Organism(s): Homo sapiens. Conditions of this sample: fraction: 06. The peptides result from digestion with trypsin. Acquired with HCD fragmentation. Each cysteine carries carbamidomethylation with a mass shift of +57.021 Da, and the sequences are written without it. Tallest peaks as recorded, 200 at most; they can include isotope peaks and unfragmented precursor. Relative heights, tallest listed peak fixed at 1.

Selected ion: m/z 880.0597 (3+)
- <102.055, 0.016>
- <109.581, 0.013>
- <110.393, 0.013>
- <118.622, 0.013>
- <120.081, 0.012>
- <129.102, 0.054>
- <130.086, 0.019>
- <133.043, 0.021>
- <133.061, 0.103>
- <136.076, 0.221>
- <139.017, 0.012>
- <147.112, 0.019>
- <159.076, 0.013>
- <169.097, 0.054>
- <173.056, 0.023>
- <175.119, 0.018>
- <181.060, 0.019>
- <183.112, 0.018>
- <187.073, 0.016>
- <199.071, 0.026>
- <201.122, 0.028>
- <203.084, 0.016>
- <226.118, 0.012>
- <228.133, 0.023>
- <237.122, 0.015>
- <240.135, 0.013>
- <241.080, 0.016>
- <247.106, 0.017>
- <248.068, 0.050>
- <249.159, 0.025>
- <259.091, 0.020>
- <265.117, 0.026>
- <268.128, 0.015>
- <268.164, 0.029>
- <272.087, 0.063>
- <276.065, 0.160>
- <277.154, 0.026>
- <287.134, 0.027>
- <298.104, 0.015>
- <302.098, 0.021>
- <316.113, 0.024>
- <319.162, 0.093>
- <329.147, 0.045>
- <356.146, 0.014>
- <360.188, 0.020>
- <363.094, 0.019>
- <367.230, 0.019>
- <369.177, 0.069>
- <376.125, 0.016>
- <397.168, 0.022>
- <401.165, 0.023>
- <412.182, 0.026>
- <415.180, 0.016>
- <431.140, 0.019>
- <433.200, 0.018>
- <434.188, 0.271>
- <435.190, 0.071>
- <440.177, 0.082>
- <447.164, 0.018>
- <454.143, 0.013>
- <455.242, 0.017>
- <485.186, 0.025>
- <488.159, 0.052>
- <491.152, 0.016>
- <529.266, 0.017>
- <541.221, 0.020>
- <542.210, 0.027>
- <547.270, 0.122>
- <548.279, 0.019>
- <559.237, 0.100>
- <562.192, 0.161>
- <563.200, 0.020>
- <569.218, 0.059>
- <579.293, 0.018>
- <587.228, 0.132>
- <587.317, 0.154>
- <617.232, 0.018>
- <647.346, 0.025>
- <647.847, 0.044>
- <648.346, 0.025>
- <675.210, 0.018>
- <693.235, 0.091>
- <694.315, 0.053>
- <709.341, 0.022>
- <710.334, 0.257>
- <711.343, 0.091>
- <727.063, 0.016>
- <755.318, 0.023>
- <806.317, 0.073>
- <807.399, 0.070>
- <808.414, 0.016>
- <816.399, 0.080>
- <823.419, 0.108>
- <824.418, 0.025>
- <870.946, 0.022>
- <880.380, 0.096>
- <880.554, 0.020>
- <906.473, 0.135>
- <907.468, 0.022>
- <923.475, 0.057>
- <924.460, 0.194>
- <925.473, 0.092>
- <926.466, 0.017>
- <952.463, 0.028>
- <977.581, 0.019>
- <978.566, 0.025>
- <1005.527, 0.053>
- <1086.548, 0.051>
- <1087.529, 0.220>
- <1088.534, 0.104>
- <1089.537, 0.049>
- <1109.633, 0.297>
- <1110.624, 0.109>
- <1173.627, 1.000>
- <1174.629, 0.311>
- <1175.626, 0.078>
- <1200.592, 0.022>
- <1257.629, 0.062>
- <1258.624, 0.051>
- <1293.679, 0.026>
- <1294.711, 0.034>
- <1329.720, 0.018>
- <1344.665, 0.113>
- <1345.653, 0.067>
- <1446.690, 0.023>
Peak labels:
* 147.112 = y1 +K
* 319.162 = y3 +GD
* 434.188 = y4 +N[Deamidated]
* 547.270 = y5 +L
* 710.334 = y6 +Y
* 823.419 = y7 +I
* 924.460 = y8 +T
* 1087.529 = y9 +Y
* 1257.629 = y11 +GL
* 1344.665 = y12 +S
* 276.065 = b2 +DC
* 363.094 = b3 +S
* 491.152 = b4 +Q
* 562.192 = b5 +A
* 693.235 = b6 +M
* 806.317 = b7 +L
* 129.102 = y1-H2O
* 130.086 = y1-NH3
* 529.266 = y5-H2O
* 248.068 = a2
* 287.134 = internal SQA
* 376.125 = internal CSQ
* 401.165 = internal LN[Deamidated]GD
* 447.164 = internal CSQA
* 133.043 = imm(C(cam))
* 136.076 = imm(Y)
* 435.190 = y4 M+1
* 563.200 = b5 M+1
* 711.343 = y6 M+1
* 824.418 = y7 M+1
* 1088.534 = y9 M+1
* 1089.537 = y9 M+2
* 1258.624 = y11 M+1
First choice: DCSQAMLNGDTTSGLYTIYLN[Deamidated]GDK (very strong)
Formula: C110H172N28O43S2
Mass error: -0.1 ppm
Bonds covered: 16 of 23
Source protein: Tenascin (TNC, P24821)
Residues: 1983-2006
Species: Homo sapiens
Order not shown by the fragments: D1-C2, N8-T12, G14-L15, G22-D23